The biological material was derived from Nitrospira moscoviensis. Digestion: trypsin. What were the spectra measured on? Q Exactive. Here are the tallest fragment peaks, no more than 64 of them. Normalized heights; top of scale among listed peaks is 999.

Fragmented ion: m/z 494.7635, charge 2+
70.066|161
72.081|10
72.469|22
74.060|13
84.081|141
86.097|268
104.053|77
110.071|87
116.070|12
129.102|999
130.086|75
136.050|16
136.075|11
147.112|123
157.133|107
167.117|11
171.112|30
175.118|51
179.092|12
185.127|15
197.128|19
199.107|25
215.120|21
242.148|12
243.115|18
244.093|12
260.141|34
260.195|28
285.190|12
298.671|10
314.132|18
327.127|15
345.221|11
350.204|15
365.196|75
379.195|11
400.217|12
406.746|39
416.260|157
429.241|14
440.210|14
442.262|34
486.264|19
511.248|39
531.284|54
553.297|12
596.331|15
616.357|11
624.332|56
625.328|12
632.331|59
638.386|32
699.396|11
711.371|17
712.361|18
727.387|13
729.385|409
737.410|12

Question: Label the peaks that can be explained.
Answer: 175.118 [y1 +R], 345.221 [y3 +GL], 416.260 [y4 +A], 531.284 [y5 +D], 632.331 [y6 +T], 729.385 [y7 +P], 365.196 [y7^2], 429.241 [y8^2 +K], 260.141 [b2 +MK], 711.371 [y7-H2O], 712.361 [y7-NH3], 243.115 [b2-NH3], 242.148 [internal AGL], 244.093 [internal DAG], 314.132 [internal PTD], 70.066 [imm(P)], 74.060 [imm(T)], 84.081 [imm(K-NH3)], 86.097 [imm(L/I)], 104.053 [imm(M)]

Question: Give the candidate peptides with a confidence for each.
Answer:
1) MKPTDAGLR (confident, 99%)

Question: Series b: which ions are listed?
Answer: b2.

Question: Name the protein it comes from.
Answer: Uncharacterized protein (NITMOv2_2378, A0A0K2GCW5), residues 34 to 42.